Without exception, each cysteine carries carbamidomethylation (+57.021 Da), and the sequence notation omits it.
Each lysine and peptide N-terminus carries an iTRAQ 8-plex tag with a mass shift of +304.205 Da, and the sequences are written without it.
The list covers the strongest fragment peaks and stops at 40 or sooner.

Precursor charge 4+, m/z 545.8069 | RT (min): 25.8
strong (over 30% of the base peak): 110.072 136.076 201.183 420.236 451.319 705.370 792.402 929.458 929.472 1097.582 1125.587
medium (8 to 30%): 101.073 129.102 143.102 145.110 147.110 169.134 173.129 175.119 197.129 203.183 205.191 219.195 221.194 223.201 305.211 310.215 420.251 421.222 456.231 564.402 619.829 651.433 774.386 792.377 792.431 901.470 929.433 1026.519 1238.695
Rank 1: DLGDSHPVLYQSLK, 0.99
Mods: only the fixed ones
Monoisotopic mass: 2179.2098 Da
Error: -5.2 ppm
Intensity explained: 65%
Protein match: Ubiquitin-protein ligase E3A (UBE3A, A0ABI7XAC8)
Protein positions: 696-709
Precursor neutral mass: 2179.198 Da
Residues whose order the peaks leave open: L2-D4, Y10-Q11
Peak identities: H immonium (110.072), Y immonium (136.076), internal PV-CO (169.134), internal PV (197.129), whole tag (305.211), b1 (420.236), y1 (451.319), b6-H2O 2+ (456.231), y2 (564.402), b9 2+ (619.829), y3 (651.433), b4 (705.370), b5-H2O (774.386), b5 (792.402), a6 (901.470), b6 (929.458), b7 (1026.519), a8 (1097.582), b8 (1125.587)

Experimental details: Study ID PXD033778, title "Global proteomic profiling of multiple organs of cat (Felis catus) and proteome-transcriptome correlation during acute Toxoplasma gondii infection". This one is from Felis catus. Conditions of this sample: time: 7 days post-infection. The digestion used trypsin. Acquired on TripleTOF 5600.